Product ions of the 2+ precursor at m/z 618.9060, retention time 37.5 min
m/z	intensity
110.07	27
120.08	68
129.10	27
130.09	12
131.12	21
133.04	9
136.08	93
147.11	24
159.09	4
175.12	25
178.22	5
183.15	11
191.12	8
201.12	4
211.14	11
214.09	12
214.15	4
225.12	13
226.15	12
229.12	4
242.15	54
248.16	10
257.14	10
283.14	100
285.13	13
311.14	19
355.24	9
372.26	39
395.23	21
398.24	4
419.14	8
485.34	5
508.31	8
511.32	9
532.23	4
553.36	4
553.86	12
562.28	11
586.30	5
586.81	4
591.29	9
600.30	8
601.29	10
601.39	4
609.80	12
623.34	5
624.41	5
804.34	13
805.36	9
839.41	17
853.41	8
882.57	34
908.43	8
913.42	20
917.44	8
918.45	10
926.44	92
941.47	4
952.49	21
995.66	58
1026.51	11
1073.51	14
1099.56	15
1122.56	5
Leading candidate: LQLGVQLLPKK, 99%
Explained intensity: 27%; Order not shown by the fragments: L1-Q2, G4-V5, Q6-L7, P9-K10
Peaks accounted for:
y1-H2O 129.10
y1-NH3 130.09
y1 147.11
a2 214.15
b2-NH3 225.12
b2 242.15
b3 355.24
y3 372.26
b4-NH3 395.23
internal QLGV 398.24
y4 485.34
b5 511.32
y8 882.57
y9 995.66

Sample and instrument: Sample conditions: run type: standard; material: synthetic tryptic peptide pool. Spectra were recorded on Orbitrap Fusion ETD using HCD fragmentation. Material: synthetic peptides.